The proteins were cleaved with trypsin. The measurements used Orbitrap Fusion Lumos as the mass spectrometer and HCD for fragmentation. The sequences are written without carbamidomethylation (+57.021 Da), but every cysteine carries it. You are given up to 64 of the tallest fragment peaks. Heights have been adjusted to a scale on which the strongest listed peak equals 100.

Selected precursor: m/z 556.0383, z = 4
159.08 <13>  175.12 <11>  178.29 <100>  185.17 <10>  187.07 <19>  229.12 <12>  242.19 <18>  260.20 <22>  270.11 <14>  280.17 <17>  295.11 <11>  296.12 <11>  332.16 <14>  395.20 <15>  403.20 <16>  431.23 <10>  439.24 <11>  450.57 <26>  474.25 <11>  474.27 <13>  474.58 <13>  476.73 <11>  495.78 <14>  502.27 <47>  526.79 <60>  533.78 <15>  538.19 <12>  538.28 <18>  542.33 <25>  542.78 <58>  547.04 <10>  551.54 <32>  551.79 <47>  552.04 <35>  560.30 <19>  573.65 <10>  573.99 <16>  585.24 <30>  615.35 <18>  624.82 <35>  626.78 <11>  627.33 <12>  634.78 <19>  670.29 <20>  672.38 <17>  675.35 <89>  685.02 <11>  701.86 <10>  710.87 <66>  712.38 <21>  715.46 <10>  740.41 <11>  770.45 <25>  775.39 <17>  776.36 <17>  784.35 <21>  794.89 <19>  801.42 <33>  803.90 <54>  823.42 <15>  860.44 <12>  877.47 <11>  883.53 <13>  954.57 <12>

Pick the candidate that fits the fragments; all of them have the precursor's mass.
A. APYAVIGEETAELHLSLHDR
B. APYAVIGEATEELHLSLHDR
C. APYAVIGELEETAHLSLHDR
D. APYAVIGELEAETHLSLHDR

B

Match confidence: 0.98
Fragment ions: 159.08: internal GE-CO; 175.12: y1; 187.07: internal GE; 332.16: b3; 403.20: b4; 431.23: internal PYAV; 439.24: y7^2; 450.57: y11^3; 474.25: y12^3; 474.27: a5; 474.58: y12^3 13C; 495.78: y8^2; 502.27: b5; 538.28: y19^4; 551.54: prec-H2O^4; 551.79: prec-NH3^4; 552.04: prec-NH3^4 13C; 560.30: y9^2; 615.35: b6; 624.82: y10^2; 627.33: y5; 672.38: b7; 675.35: y11^2; 685.02: y18^3; 701.86: y12-H2O^2; 710.87: y12^2; 740.41: y6; 775.39: y13^2; 794.89: y14-H2O^2; 801.42: b8; 803.90: y14^2; 860.44: y15^2; 877.47: y7